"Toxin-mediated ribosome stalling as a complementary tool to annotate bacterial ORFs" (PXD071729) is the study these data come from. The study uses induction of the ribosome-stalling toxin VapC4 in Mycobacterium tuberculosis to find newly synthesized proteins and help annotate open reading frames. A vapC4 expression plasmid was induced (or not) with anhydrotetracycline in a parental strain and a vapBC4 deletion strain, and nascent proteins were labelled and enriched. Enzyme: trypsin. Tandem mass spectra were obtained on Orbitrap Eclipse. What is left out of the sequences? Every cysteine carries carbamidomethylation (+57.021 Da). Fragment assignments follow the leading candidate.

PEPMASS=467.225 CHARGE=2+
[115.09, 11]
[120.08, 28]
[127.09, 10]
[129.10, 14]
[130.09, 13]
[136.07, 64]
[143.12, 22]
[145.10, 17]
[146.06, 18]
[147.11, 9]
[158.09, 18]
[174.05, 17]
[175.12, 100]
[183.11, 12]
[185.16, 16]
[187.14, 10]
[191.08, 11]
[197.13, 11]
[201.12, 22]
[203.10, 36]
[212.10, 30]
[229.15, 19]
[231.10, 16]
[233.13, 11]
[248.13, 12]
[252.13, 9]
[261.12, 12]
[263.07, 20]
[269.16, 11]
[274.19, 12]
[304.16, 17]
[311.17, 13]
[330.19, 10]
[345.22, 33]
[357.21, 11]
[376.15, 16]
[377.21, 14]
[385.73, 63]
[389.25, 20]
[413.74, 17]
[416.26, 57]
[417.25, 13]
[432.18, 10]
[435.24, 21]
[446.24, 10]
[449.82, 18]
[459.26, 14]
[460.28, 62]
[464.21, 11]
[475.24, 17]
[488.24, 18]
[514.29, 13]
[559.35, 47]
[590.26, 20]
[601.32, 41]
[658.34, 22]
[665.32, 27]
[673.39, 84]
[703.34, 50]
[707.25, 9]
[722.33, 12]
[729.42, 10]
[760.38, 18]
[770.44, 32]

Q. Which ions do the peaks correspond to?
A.
175.12	y1
475.24	y3
590.26	y4
703.34	y5
231.10	b2
158.09	y1-17
203.10	a2

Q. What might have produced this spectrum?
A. {"TEIDNWR": "highly likely, 95%"}

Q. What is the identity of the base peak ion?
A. It is y1 at m/z 175.12: the last residue (R), charge 1+.

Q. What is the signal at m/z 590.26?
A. m/z 590.26 represents y4, namely the last 4 residues (DNWR), charge 1+.